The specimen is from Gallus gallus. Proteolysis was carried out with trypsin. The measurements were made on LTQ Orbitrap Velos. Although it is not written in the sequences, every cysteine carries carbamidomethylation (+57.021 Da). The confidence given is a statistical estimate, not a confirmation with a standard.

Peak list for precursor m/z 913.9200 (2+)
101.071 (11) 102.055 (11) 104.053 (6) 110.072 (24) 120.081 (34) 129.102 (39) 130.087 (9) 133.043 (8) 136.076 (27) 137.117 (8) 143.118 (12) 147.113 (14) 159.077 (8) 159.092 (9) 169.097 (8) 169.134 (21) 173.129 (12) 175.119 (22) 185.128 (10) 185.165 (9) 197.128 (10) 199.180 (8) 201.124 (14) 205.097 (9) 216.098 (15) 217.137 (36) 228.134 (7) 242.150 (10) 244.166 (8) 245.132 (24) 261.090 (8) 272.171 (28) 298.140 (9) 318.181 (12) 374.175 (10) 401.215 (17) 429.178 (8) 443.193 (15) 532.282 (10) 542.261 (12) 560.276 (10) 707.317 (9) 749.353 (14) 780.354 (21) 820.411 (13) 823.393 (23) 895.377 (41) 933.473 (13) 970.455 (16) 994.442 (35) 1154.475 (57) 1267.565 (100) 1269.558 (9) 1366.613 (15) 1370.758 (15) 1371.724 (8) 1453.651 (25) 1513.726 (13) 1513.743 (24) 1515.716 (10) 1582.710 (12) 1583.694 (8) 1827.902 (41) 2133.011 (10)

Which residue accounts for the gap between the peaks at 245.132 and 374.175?
The gap amounts to 129.043; the matching residue is glutamate (E) at residue mass 129.043.

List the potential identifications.
IMESVLCVDYTDEPR (confidence 99%)

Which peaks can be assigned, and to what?
ion	m/z
y1+ +R	175.119
y2+ +P	272.171
y3+ +E	401.215
y6+ +YTD	780.354
y7+ +D	895.377
y8+ +V	994.442
y9+ +C	1154.475
y10+ +L	1267.565
y12+ +SV	1453.651
y13+ +E	1582.710
b2+ +IM	245.132
b3+ +E	374.175
b5+ +SV	560.276
b4-H2O+	443.193
b5-H2O+	542.261
a2+	217.137
a5+	532.282
internal ME	261.090
imm(E)	102.055
imm(M)	104.053
imm(C(cam))	133.043
imm(Y)	136.076